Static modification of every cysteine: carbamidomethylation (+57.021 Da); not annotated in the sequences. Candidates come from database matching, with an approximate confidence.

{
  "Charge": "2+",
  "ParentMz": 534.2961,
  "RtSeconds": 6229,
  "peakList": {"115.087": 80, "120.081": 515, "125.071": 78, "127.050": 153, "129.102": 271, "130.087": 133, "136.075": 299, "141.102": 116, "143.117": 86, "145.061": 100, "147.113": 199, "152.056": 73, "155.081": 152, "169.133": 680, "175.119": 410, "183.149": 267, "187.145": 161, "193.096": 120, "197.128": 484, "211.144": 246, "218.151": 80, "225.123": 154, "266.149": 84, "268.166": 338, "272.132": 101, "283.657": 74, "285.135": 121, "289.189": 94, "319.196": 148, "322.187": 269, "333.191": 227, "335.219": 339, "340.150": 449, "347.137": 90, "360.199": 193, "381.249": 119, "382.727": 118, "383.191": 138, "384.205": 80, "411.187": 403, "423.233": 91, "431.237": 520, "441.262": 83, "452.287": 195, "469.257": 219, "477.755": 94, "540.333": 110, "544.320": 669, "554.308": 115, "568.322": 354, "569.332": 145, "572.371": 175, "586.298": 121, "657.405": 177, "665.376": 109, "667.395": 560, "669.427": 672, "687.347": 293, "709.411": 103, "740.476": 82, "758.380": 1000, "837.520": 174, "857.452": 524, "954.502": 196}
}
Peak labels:
ion	m/z
y1 +R	175.119
y3 +AN	360.199
y4 +A	431.237
y5 +L	544.320
y6 +L	657.405
b2 +[Gln->pyro-Glu]-QI	225.123
b3 +D	340.150
b4 +A	411.187
y2-NH3	272.132
a2	197.128
a4	383.191
Candidate: [Gln->pyro-Glu]-QIDALLAANR (99%)
Mods: cyclisation to pyroglutamate on the N-terminus
Mass error: +0.5 ppm
Explained intensity: 25%
Observed mass: 1066.578 Da
Order taken from the database: Q1-I2, A8-N9

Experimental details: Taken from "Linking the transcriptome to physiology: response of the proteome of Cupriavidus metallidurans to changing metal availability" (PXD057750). This one is from Cupriavidus metallidurans CH34. Proteolysis was carried out with trypsin. Instrument: Orbitrap Exploris 480 (fragmentation by HCD).